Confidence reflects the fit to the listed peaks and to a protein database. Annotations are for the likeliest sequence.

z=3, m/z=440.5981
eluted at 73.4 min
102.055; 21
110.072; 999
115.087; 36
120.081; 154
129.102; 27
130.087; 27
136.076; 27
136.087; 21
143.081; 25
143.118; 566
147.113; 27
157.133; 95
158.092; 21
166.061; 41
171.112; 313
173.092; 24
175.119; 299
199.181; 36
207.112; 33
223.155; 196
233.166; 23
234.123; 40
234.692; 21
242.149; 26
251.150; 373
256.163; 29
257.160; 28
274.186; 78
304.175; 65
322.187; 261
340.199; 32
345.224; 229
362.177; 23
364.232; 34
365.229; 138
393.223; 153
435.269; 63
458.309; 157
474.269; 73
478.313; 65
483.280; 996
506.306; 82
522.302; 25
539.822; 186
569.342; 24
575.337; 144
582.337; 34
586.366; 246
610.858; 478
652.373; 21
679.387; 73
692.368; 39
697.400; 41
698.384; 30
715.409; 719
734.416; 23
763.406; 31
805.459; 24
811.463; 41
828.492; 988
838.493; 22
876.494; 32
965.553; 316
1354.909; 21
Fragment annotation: 110.072 immonium H | 158.092 y1-17 | 175.119 y1 | 223.155 internal IH-28 | 242.149 b2 | 251.150 internal IH | 364.232 internal IHL | 483.280 y8^2 | 539.822 y9^2 | 569.342 y5-17 | 586.366 y5 | 698.384 y6-17 | 715.409 y6 | 734.416 b6 | 811.463 y7-17 | 828.492 y7 | 965.553 y8
Possible peptides:
* LQIHLQ(deam)GQLLR | weak, 40%
* LQILHQ(deam)GQLLR | very weak, 30%
The order of two neighbouring residues is in doubt.
Precursor neutral mass: 1318.772 Da

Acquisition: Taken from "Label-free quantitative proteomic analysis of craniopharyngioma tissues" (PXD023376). Sampled organism(s): Homo sapiens. Recorded for this sample: material: tumor tissue; clinical group: adamantinomatous craniopharyngioma. Digested with trypsin. The spectra come from Q Exactive Plus, and fragmentation was by HCD.